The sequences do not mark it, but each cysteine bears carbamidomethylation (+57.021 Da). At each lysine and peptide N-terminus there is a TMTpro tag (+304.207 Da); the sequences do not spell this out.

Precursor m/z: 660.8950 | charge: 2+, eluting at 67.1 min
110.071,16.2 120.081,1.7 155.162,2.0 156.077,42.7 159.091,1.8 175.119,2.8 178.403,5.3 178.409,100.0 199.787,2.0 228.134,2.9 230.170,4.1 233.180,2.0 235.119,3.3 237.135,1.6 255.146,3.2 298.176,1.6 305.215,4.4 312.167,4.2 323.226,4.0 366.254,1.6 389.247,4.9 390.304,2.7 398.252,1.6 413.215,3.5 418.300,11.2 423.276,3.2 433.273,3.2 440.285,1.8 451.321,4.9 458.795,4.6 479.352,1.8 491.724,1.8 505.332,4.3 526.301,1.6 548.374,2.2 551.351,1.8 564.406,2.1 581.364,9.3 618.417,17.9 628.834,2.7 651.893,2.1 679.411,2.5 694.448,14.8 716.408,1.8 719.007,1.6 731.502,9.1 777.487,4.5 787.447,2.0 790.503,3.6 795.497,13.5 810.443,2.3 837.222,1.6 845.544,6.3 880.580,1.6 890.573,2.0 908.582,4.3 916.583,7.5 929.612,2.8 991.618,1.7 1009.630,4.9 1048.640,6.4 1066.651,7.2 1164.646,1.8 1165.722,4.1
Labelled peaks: 110.07 imm H, 156.08 y1, 237.14 y2-H2O, 255.15 y2, 305.22 whole tag, 312.17 y3, 390.30 a1, 413.22 y4, 418.30 b1, 526.30 y5, 581.36 b2, 651.89 precursor-H2O++, 694.45 b3, 777.49 b4-H2O, 795.50 b4, 880.58 a5, 890.57 b5-H2O, 908.58 b5, 991.62 b6-H2O, 1009.63 b6, 1048.64 b7-H2O, 1066.65 b7, 1165.72 b8
Shortlist:
- IYITLTGVH, 0.99
Molecular formula: C56[13C]7H102N12[15N]2O16 | Calculated monoisotopic mass: 1319.7774 Da | Precursor error: -1.5 ppm | Explained intensity: 41% | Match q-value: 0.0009 | From protein: Calcyclin-binding protein (CACYBP, Q9HB71) | Residues: 89-97 | Peptide ends: one end was not made by the enzyme | Stretches of unproven order: none

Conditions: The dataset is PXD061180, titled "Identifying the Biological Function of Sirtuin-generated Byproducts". The sample analysed here came from Homo sapiens. Conditions of this sample: strain: HCT116; material: cell lysate; extract: soluble fraction after 48-58 °C heat gradient; multiplexed treatments: water control, O-acetyl-ADP-ribose, ADP-ribose, nicotinamide, NAD, AMP (1 mM each). Digestion protease: trypsin. Fragmentation by HCD; spectra measured on Orbitrap Fusion Lumos.